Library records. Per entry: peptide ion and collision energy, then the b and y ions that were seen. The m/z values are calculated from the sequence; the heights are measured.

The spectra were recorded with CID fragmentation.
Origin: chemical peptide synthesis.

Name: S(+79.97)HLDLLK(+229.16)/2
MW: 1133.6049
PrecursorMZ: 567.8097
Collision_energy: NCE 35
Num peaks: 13
305.065 180 b2
359.239 50 y4++
376.276 999 y1
380.175 20 b6++
418.149 220 b3
484.311 80 y6++
489.360 839 y2
533.176 260 b4
602.444 380 y3
646.260 350 b5
717.471 739 y4
759.344 280 b6
830.555 310 y5

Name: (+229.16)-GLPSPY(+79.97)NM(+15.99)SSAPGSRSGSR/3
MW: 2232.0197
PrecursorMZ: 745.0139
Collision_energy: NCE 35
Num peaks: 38
262.151 20 y2
281.656 20 y5++
287.192 120 b1
319.172 40 y3
325.172 30 y6++
353.683 30 y7++
400.276 430 b2
402.210 999 y8++
406.204 110 y4
437.728 320 y9++
481.244 170 y10++
497.328 20 b3
524.760 220 y11++
562.306 20 y5
584.361 340 b4
598.278 60 y12++
649.338 20 y6
655.299 60 y13++
681.413 110 b5
706.359 739 y7
776.814 40 y14++
803.412 90 y8
825.341 190 y15++
868.857 120 y16++
874.449 30 y9
914.419 110 b15++
917.383 430 y17++
924.443 90 b6
957.935 70 b16++
961.481 30 y10
973.925 30 y18++
986.445 30 b17++
1029.961 110 b18++
1038.486 200 b7
1185.521 30 b8
1272.553 10 b9
1359.585 10 b10
1430.622 100 b11

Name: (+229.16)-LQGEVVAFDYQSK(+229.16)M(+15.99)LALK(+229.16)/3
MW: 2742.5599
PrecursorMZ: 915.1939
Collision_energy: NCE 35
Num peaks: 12
376.276 400 y1
560.397 200 y3
657.377 400 b4
756.445 400 b5
778.468 999 y9++
855.514 599 b6
926.551 200 b7
962.533 599 b13++
1092.592 200 b15++
1137.134 200 y16++
1184.653 400 b17++
1188.646 799 b9